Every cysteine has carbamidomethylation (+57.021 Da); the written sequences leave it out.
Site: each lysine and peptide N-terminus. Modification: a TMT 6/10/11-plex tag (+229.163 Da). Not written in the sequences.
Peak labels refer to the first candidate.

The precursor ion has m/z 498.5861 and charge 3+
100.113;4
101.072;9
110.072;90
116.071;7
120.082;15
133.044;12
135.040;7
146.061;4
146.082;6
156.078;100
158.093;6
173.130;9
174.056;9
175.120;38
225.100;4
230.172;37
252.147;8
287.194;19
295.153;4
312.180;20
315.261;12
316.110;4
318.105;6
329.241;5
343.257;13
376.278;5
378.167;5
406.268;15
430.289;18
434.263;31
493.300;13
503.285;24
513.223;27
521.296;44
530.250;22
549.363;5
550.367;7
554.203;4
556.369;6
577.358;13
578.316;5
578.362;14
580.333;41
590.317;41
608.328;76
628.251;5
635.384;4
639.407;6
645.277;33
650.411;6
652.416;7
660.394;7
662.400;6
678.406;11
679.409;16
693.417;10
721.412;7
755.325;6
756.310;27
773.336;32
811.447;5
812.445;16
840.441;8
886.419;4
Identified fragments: 175.120 y(1); 312.180 y(2); 530.250 y(3); 645.277 y(4); 773.336 y(5); 886.419 y(6); 287.194 b(1); 434.263 b(2); 521.296 b(3); 608.328 b(4); 721.412 b(5); 158.093 y(1)-17; 295.153 y(2)-17; 513.223 y(3)-17; 628.251 y(4)-17; 755.325 y(5)-18; 756.310 y(5)-17; 378.167 y(5)-18^2+; 503.285 b(3)-18; 590.317 b(4)-18; 406.268 a(2); 493.300 a(3); 580.333 a(4); 693.417 a(5); 101.072 Q immonium; 110.072 H immonium; 120.082 F immonium; 230.172 cleaved tag
Leading candidate: GFSSLQDW(+31.99)HR
Confidence in the match: 0.90
Competing matches: -
Chemical formula: C63[13C]4H97N18[15N]O20; Monoisotopic mass: 1492.7262 Da; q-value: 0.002; Source protein: Amidohydrolase (Dhaf_2941, B8FYP1); Location: 171-180; Order not fixed by the main ion series: none

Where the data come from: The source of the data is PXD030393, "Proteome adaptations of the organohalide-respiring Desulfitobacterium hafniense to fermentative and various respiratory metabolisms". This one is from Desulfitobacterium hafniense DCB-2. Conditions of this sample: strain: DCB-2; material: cells; extract: OFF-Gel peptide fraction; fraction: 10. Enzymatic digestion was performed using trypsin. The instrument in this experiment was Orbitrap Fusion Lumos; ions were fragmented by HCD.